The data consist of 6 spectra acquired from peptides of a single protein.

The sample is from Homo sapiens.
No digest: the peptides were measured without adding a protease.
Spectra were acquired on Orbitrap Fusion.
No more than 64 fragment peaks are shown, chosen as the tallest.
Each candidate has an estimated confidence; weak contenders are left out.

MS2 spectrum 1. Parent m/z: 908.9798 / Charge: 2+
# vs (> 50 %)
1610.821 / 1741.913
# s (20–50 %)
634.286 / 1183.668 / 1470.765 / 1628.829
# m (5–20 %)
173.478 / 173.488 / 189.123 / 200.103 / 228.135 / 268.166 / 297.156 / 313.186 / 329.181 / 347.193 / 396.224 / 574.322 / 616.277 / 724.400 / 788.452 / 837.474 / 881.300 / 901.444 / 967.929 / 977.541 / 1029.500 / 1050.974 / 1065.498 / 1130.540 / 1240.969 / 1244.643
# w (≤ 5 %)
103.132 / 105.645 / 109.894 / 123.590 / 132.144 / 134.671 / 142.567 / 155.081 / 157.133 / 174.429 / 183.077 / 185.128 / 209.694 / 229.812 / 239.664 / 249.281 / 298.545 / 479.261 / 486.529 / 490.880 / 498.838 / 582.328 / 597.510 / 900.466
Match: AQLSSM(+15.99)PGLQTINLSALG (0.99)
Annotation: internal PG = 155.081; internal AL-CO = 157.133; b2-NH3 = 183.077; internal AL = 185.128; y2 = 189.123; b2 = 200.103; internal IN = 228.135; internal PGL = 268.166; b3 = 313.186; y4-H2O = 329.181; y4 = 347.193; internal PGLQ = 396.224; y6 = 574.322; b6-H2O = 616.277; b6 = 634.286; y8 = 788.452; precursor-NH3++ = 900.466; b9 = 901.444; b10 = 1029.500; b11 = 1130.540; y12 = 1183.668; b14 = 1470.765; b16-H2O = 1610.821; b16 = 1628.829; b17 = 1741.913

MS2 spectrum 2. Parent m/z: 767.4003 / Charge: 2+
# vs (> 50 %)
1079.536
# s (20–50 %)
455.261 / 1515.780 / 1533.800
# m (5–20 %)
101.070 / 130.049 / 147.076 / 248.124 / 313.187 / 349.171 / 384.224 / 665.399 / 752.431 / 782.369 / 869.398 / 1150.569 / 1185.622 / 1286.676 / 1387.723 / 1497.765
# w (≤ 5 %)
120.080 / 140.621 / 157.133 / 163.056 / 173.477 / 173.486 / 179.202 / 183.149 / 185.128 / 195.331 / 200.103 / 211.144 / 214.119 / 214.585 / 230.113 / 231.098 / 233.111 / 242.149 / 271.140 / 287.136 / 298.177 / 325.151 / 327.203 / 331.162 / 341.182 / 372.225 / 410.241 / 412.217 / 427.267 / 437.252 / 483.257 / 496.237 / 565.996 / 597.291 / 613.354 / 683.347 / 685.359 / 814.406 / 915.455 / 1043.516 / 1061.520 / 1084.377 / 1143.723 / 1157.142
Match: ALQAAPLSGQTFTTQ (0.99)
Annotation: imm(Q) = 101.070; imm(F) = 120.080; y1-NH3 = 130.049; y1 = 147.076; a2 = 157.133; internal PL-CO = 183.149; b2 = 185.128; internal QA = 200.103; internal PL = 211.144; y2-H2O = 230.113; y2-NH3 = 231.098; internal LQ = 242.149; y2 = 248.124; internal QAA = 271.140; internal GQT = 287.136; internal PLS = 298.177; b3 = 313.187; y3-H2O = 331.162; y3 = 349.171; b4 = 384.224; a5 = 427.267; b5-H2O = 437.252; b5 = 455.261; internal PLSGQ = 483.257; y4 = 496.237; y5 = 597.291; b7 = 665.399; b8 = 752.431; y7 = 782.369; y8 = 869.398; y10-H2O = 1061.520; y10 = 1079.536; y11 = 1150.569; b12 = 1185.622; b13 = 1286.676; b14 = 1387.723; precursor = 1533.800

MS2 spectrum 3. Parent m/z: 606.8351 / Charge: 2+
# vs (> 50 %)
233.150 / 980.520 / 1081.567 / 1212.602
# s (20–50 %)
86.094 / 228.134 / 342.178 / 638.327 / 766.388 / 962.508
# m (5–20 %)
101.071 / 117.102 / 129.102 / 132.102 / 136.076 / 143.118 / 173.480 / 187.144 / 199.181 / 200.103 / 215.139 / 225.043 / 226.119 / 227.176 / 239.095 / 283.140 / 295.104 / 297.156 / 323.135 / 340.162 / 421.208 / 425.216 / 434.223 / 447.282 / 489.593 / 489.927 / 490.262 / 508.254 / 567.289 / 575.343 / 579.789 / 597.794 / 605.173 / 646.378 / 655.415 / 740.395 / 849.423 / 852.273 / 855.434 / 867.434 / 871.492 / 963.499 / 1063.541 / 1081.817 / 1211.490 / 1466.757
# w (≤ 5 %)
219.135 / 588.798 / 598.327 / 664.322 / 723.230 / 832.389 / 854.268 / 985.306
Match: VQNPQAQTITL (0.99)
Annotation: imm(Q) = 101.071; y1 = 132.102; internal QA = 200.103; y2-H2O = 215.139; internal PQ = 226.119; b2 = 228.134; y2 = 233.150; internal PQA = 297.156; internal QNP = 340.162; b3 = 342.178; internal PQAQ = 425.216; y4 = 447.282; b5 = 567.289; y5 = 575.343; precursor-NH3++ = 598.327; b6 = 638.327; y6 = 646.378; b7 = 766.388; b8-H2O = 849.423; b8 = 867.434; y8 = 871.492; b9-H2O = 962.508; b9-NH3 = 963.499; b9 = 980.520; b10 = 1081.567

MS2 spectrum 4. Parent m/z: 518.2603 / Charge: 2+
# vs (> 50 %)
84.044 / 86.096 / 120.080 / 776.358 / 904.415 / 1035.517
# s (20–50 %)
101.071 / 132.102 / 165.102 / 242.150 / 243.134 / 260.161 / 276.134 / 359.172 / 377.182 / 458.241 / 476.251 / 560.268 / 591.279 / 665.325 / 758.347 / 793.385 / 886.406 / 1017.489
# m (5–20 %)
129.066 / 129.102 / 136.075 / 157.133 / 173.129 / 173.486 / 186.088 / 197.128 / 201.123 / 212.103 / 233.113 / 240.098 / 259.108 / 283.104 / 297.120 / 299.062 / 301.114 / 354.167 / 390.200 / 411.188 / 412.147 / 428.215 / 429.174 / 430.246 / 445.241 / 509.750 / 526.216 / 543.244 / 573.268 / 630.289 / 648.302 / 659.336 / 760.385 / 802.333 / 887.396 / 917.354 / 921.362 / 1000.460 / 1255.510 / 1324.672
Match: FQTVDGQQL (0.98)
Annotation: imm(Q-NH3) = 84.044; imm(L/I) = 86.096; imm(Q) = 101.071; imm(F) = 120.080; y1 = 132.102; internal TV-CO = 173.129; internal GQ = 186.088; internal TV = 201.123; y2-H2O = 242.150; y2-NH3 = 243.134; b2-NH3 = 259.108; y2 = 260.161; b2 = 276.134; internal DGQ = 301.114; b3-H2O = 359.172; b3 = 377.182; y4-NH3 = 428.215; internal DGQQ = 429.174; y4 = 445.241; b4-H2O = 458.241; b4 = 476.251; precursor-NH3++ = 509.750; y5-NH3 = 543.244; y5 = 560.268; b5-H2O = 573.268; b5 = 591.279; b6-H2O = 630.289; b6 = 648.302; y6 = 659.336; b7-H2O = 758.347; y7 = 760.385; b7 = 776.358; b8-H2O = 886.406; b8-NH3 = 887.396; b8 = 904.415; precursor = 1035.517

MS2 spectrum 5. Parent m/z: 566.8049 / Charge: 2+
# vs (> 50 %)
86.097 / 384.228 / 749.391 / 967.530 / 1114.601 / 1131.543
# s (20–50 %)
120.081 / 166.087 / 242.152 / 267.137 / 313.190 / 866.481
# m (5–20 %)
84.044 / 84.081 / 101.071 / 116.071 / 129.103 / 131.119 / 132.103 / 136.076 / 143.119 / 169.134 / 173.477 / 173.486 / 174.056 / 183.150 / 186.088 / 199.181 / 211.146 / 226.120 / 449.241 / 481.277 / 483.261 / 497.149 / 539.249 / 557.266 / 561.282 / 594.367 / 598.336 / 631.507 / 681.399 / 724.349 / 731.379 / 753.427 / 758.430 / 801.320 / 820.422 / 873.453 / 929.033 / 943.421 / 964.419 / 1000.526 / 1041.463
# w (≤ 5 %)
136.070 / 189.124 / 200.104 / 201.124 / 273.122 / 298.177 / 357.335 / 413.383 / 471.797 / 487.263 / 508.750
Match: LQAAPLSGQTF (0.99)
Annotation: imm(Q-NH3) = 84.044; imm(L/I) = 86.097; imm(Q) = 101.071; imm(F) = 120.081; y1 = 166.087; internal PL-CO = 183.150; internal GQ = 186.088; internal QA = 200.104; internal LS = 201.124; internal PL = 211.146; b2 = 242.152; y2 = 267.137; internal SGQ = 273.122; internal PLS = 298.177; b3 = 313.190; b4 = 384.228; b5 = 481.277; internal PLSGQ = 483.261; y5 = 539.249; b6 = 594.367; b7 = 681.399; y7-H2O = 731.379; y7 = 749.391; y8 = 820.422; b9 = 866.481; y9-H2O = 873.453; b10 = 967.530

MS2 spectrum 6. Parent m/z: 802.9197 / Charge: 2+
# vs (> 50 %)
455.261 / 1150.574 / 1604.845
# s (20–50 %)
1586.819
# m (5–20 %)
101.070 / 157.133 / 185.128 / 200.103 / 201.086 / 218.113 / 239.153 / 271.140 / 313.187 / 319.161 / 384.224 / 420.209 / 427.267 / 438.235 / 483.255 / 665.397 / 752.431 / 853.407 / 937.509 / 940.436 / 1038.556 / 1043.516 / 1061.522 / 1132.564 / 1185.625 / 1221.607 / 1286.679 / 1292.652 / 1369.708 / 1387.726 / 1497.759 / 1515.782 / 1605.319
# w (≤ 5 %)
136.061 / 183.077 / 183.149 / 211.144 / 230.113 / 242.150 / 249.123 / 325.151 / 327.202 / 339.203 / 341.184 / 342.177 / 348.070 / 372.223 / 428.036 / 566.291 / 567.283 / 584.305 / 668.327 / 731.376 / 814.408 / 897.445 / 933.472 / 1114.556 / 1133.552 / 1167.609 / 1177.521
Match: ALQAAPLSGQTFTTQA (0.99)
Annotation: imm(Q) = 101.070; a2 = 157.133; internal PL-CO = 183.149; b2 = 185.128; y2-H2O = 200.103; y2-NH3 = 201.086; internal PL = 211.144; y2 = 218.113; internal QT = 230.113; internal LQ = 242.150; internal TF = 249.123; internal QAA = 271.140; b3 = 313.187; y3 = 319.161; b4 = 384.224; y4 = 420.209; a5 = 427.267; b5-NH3 = 438.235; b5 = 455.261; internal PLSGQ = 483.255; y5 = 567.283; internal PLSGQT = 584.305; b7 = 665.397; y6 = 668.327; b8 = 752.431; y8 = 853.407; b10 = 937.509; y9 = 940.436; b11 = 1038.556; y11-H2O = 1132.564; y11-NH3 = 1133.552; y11 = 1150.574; b12-H2O = 1167.609; b12 = 1185.625; y12 = 1221.607; b13 = 1286.679; y13 = 1292.652; b14-H2O = 1369.708; b14 = 1387.726; b15-H2O = 1497.759; b15 = 1515.782

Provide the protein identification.
Transcription factor Sp1 (SP1, P08047).

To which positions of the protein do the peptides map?
FQTVDGQQL (179-187), ALQAAPLSGQTFTTQ (414-428), ALQAAPLSGQTFTTQA (414-429), LQAAPLSGQTF (415-425), VQNPQAQTITL (474-484), AQLSSMPGLQTINLSALG (521-538).

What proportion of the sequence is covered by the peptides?
The coverage comes to 54 of 785 residues, or 7%.